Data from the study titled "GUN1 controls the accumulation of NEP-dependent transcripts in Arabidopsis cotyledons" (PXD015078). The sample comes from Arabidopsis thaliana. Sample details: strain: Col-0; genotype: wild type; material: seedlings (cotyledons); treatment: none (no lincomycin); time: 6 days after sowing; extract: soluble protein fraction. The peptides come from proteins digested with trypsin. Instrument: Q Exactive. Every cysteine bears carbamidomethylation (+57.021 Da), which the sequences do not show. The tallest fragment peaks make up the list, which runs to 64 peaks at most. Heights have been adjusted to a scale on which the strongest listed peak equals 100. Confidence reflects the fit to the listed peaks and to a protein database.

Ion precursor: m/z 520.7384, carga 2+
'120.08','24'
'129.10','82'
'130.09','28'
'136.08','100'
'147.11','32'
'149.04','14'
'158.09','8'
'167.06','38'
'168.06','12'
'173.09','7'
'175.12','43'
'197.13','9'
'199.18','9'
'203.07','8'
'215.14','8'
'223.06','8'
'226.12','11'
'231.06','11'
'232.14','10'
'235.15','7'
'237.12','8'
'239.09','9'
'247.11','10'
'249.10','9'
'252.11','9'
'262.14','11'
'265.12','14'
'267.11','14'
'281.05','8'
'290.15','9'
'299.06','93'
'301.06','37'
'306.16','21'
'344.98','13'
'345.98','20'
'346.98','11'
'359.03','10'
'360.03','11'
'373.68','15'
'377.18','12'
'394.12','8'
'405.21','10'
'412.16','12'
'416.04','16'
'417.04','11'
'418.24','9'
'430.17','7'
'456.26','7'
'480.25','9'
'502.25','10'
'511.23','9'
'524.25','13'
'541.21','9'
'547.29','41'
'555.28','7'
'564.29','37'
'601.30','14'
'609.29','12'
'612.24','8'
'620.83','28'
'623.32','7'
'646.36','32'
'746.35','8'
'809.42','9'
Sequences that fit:
1. SDTNVYEGR	highly likely, 85%
Modifications: none | Monoisotopic mass: 1039.4571 Da | Precursor mass error: +5.0 ppm | Matched intensity: 16% | Bond coverage: 5 of 8
Identified fragments: immonium Y at 136.08; y1-NH3+ at 158.09; y1+ at 175.12; b2+ at 203.07; y2+ at 232.14; y4+ at 524.25; y5+ at 623.32
Probably co-isolated: DDYVEKDR, charge 2, m/z 520.24; its peaks: b2+ at 231.06; y2+ at 290.15; y3+ at 418.24; y4+ at 547.29; y5+ at 646.36; y6+ at 809.42